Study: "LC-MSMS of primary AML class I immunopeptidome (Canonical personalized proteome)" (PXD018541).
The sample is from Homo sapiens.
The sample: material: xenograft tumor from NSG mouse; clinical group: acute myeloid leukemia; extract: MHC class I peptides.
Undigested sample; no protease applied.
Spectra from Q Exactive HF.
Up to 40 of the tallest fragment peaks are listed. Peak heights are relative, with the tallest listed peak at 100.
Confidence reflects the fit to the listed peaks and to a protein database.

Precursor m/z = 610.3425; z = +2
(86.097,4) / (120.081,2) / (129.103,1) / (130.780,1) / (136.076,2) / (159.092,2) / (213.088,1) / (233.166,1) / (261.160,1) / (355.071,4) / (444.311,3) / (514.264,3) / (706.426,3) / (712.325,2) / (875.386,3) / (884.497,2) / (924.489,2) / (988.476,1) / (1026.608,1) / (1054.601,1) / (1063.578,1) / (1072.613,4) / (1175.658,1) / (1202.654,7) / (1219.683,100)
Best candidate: RELDTLRGIF (probable, 90%)
Chemical formula: C54H90N16O16
Calculated mass: 1218.6721 Da
Precursor mass error: -1.3 ppm
Cleavages seen: 4 of 9
Residues whose order the peaks leave open: E2-D4, T5-R7, G8-I9
Labelled peaks: imm(L/I) = 86.10, imm(F) = 120.08, y2-H2O+ = 261.16, b4+ = 514.26, y6+ = 706.43, b7+ = 884.50, b8-NH3+ = 924.49, a9+ = 1026.61, b9+ = 1054.60, y9+ = 1063.58, precursor+ = 1219.68